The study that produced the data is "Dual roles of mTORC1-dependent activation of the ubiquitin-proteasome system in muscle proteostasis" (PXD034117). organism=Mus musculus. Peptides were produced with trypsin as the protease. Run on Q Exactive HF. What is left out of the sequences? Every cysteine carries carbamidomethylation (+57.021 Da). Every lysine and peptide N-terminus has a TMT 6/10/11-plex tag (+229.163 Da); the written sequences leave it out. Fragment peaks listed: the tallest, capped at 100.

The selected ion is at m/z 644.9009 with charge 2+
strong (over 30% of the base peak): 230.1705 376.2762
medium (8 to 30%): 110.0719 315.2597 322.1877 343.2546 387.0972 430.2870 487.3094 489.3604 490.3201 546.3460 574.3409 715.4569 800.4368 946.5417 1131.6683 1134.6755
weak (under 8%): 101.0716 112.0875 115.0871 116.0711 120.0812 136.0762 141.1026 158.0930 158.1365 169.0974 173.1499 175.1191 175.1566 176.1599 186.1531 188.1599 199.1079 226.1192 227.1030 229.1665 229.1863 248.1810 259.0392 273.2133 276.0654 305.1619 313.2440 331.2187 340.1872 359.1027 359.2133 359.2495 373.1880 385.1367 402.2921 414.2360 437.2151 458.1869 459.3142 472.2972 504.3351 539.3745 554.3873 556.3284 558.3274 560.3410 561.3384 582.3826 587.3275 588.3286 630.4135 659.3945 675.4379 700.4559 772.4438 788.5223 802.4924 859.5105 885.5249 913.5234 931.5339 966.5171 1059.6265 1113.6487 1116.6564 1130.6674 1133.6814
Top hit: ISGSPEIK
Confidence: high, 99%
Modifications: only the fixed ones
Elemental formula: C52[13C]8H103N11[15N]2O17
Theoretical neutral mass: 1287.7804 Da
Explained intensity: 57%
Cleavages seen: 6 of 7
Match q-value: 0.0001
Neutral mass: 1287.787 Da
Order not shown by the fragments: P5-E6
Annotated peaks:
376.2762 y(1)
489.3604 y(2)
715.4569 y(4)
802.4924 y(5)
859.5105 y(6)
946.5417 y(7)
343.2546 b(1)
430.2870 b(2)
487.3094 b(3)
574.3409 b(4)
800.4368 b(6)
913.5234 b(7)
359.2495 y(1)-NH3
556.3284 b(4)-H2O
315.2597 a(1)
402.2921 a(2)
459.3142 a(3)
546.3460 a(4)
772.4438 a(6)
885.5249 a(7)
340.1872 internal-PEI
230.1705 whole tag